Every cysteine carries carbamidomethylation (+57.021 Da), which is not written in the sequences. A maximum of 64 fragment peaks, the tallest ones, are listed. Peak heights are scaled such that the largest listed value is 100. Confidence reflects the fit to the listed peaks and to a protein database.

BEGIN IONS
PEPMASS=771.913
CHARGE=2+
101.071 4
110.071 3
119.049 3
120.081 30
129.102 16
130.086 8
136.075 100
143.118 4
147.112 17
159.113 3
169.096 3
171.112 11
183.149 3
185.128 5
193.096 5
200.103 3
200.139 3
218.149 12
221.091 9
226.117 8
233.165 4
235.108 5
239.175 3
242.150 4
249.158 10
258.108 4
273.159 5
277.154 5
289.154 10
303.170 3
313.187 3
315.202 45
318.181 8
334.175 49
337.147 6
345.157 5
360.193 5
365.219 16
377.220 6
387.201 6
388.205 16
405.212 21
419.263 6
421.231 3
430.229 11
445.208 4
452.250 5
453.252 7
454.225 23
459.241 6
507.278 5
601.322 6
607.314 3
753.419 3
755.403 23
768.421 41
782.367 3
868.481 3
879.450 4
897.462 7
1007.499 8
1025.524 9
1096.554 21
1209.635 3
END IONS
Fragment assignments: 147.112 -> y1 +K | 218.149 -> y2 +A | 315.202 -> y3 +P | 430.229 -> y4 +D | 768.421 -> y7 +PQL | 897.462 -> y8 +E | 1025.524 -> y9 +Q | 1096.554 -> y10 +A | 1209.635 -> y11 +L | 171.112 -> b2 +IG | 334.175 -> b3 +Y | 129.102 -> y1-H2O | 130.086 -> y1-NH3 | 200.139 -> y2-H2O | 879.450 -> y8-H2O | 143.118 -> a2 | 169.096 -> int. PA | 185.128 -> int. LA | 193.096 -> int. GY-CO | 200.103 -> int. AQ | 221.091 -> int. GY | 226.117 -> int. PQ | 242.150 -> int. QL | 249.158 -> int. YL-CO | 258.108 -> int. QE | 277.154 -> int. YL | 313.187 -> int. LAQ | 405.212 -> int. GYLA | 454.225 -> int. PQLD | 101.071 -> Imm-Q | 136.075 -> Imm-Y
Possible identities:
- IGYLAQEPQLDPAK (very high)
Modifications: none
Formula: C70H111N17O22
Calculated monoisotopic mass: 1541.8090 Da
Backbone bonds with an ion: 10 of 13
Measured neutral mass: 1541.811 Da

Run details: Cleavage enzyme: trypsin. The instrument used was Q Exactive. The software merged each recognised isotope cluster into one peak at charge 1.